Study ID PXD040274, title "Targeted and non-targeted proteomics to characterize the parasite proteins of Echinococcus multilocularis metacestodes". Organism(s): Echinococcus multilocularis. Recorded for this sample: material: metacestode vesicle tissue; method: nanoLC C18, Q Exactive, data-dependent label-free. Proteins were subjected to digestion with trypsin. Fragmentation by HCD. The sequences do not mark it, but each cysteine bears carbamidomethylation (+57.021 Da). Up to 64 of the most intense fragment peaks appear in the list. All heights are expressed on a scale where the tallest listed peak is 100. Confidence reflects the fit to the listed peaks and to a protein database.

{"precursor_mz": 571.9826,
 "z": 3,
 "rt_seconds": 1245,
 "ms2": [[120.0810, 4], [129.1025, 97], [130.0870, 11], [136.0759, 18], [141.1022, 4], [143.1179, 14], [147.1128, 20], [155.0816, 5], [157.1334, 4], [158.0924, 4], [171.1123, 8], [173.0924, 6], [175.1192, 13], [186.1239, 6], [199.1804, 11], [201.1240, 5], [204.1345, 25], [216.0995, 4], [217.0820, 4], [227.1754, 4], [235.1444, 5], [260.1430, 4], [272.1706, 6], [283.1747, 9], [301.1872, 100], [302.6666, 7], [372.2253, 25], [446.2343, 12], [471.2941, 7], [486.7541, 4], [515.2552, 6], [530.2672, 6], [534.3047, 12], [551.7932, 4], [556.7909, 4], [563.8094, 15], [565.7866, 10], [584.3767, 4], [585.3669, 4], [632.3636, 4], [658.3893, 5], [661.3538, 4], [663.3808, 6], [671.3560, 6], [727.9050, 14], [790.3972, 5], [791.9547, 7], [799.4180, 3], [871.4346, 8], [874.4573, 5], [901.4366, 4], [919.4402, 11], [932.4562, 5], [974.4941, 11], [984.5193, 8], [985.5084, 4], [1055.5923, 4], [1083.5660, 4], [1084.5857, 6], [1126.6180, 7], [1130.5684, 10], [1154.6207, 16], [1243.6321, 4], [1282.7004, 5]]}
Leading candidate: MKELRENASAIVAPGK [secure]
Molecular formula: C73H128N22O23S
Share of listed intensity explained: 54%
Neutral mass: 1712.926 Da
Peak labels: 129.1025 [y1-H2O], 130.0870 [y1-NH3], 147.1128 [y1], 186.1239 [y2-H2O], 204.1345 [y2], 260.1430 [b2], 283.1747 [y3-H2O], 301.1872 [y3], 372.2253 [y4], 471.2941 [y5], 486.7541 [b8++], 530.2672 [b9++], 565.7866 [b10++], 584.3767 [y6], 663.3808 [y13++], 727.9050 [y14++], 791.9547 [y15++], 1130.5684 [b10]